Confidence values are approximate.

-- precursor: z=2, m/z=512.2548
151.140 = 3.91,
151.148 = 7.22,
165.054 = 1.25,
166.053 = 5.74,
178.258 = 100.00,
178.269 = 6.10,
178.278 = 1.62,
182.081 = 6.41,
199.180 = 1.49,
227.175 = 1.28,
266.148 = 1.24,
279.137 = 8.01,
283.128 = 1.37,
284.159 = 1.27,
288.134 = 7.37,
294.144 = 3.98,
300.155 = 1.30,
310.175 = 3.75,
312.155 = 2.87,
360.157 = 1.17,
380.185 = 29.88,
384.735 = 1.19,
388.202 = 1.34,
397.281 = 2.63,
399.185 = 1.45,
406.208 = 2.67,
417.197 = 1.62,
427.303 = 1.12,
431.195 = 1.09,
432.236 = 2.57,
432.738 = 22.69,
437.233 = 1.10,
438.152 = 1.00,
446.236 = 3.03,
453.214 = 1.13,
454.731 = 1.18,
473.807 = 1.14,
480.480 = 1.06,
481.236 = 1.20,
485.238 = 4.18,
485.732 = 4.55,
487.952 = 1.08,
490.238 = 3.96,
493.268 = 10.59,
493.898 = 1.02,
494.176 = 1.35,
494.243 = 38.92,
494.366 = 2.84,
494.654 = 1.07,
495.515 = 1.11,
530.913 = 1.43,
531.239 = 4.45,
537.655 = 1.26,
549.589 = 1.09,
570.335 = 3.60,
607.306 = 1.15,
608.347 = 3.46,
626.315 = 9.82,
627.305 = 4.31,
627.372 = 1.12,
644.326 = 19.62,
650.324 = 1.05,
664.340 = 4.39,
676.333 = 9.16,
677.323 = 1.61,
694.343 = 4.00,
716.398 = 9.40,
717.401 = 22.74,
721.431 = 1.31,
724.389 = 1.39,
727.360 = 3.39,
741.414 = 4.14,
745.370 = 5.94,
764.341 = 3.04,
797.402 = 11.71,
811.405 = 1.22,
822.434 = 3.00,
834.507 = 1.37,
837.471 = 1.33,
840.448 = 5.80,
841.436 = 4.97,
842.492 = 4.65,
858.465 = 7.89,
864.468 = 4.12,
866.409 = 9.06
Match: ETVSNLTLM[Oxidation]
Reliability: high, 99%
Modified residues: oxidation on M9
Monoisotopic mass: 1022.4954 Da
Precursor mass error: -0.4 ppm
Matched intensity: 26%
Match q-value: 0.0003
Precursor neutral mass: 1022.495 Da
Order not shown by the fragments: E1-V3
Peak labels: [(166.053, "y(1)"), (279.137, "y(2)"), (380.185, "y(3)"), (493.268, "y(4)"), (607.306, "y(5)"), (694.343, "y(6)"), (417.197, "b(4)"), (531.239, "b(5)"), (644.326, "b(6)"), (745.370, "b(7)"), (676.333, "y(6)-H2O"), (677.323, "y(6)-NH3"), (312.155, "b(3)-H2O"), (399.185, "b(4)-H2O"), (626.315, "b(6)-H2O"), (727.360, "b(7)-H2O"), (840.448, "b(8)-H2O"), (841.436, "b(8)-NH3")]

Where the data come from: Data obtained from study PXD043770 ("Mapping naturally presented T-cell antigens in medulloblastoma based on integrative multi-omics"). organism=Homo sapiens. Conditions of this sample: material: brain tumor tissue; clinical group: medulloblastoma; extract: HLA class I immunoprecipitation (W6/32). Note that the peptides were measured with no protease digestion. Spectra were acquired by CID fragmentation; the instrument was Orbitrap Fusion Lumos.